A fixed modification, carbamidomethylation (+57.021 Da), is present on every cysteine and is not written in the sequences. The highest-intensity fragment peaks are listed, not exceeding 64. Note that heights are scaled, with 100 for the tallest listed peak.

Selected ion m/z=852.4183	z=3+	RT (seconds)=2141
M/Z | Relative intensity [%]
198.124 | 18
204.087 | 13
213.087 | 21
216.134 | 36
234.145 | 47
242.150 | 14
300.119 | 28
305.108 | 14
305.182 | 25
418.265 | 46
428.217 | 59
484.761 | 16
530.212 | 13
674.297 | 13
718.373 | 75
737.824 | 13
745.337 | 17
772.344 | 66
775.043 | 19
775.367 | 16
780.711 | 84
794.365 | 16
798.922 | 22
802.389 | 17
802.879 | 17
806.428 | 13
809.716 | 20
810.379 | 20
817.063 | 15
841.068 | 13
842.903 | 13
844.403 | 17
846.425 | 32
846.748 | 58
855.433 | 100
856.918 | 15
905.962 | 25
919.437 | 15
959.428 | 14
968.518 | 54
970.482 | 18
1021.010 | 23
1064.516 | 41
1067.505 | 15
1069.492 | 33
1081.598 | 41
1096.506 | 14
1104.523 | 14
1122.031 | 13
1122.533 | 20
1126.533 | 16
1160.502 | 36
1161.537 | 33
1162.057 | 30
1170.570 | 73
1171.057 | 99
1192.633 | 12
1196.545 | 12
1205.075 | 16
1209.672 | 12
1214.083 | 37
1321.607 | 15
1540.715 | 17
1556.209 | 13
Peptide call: KSPDSTEVDSNWQLIHGQDLASK
Chance of being right: 99%
Close rivals: none
Calculated monoisotopic mass: 2554.2300 Da; Error: +1.2 ppm; Share of listed intensity explained: 74%; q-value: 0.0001; Source protein: Apolipophorin (PSYICH_LOCUS3168, A0A9P0CET2); Location: 1204-1226; Protein's organism: Psylliodes chrysocephalus; Measured neutral mass: 2554.233 Da
Peak annotations:
mz,ion
234.145,y2
305.182,y3
418.265,y4
718.373,y7
855.433,y8
968.518,y9
484.761,y9^2+
1081.598,y10
1209.672,y11
798.922,y14^2+
905.962,y16^2+
970.482,y17^2+
1021.010,y18^2+
1064.516,y19^2+
1122.031,y20^2+
1170.570,y21^2+
780.711,y21^3+
1214.083,y22^2+
809.716,y22^3+
216.134,b2
428.217,b4
745.337,b7
844.403,b8
959.428,b9
1160.502,b11
737.824,b13^2+
794.365,b14^2+
919.437,b16^2+
1069.492,b19^2+
1161.537,b21^2+
1205.075,b22^2+
1192.633,y11-NH3
1162.057,y21-NH3^2+
198.124,b2-H2O
1196.545,b22-NH3^2+
846.425,prec-H2O^3+
846.748,prec-NH3^3+
213.087,internal PD
242.150,internal QL
300.119,internal SPD
530.212,internal PDSTE
1122.533,y20^2+ iso1

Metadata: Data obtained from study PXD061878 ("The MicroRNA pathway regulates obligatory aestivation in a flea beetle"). Taxonomy: Psylliodes chrysocephalus. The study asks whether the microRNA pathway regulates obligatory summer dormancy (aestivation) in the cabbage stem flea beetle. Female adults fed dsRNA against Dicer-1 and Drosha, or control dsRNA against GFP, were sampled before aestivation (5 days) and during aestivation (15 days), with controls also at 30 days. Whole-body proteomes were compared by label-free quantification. The sample: material: whole body, adult females (pool of 4). The digesting enzyme was trypsin. Mass spectrometer: Q Exactive. Fragmentation method: HCD.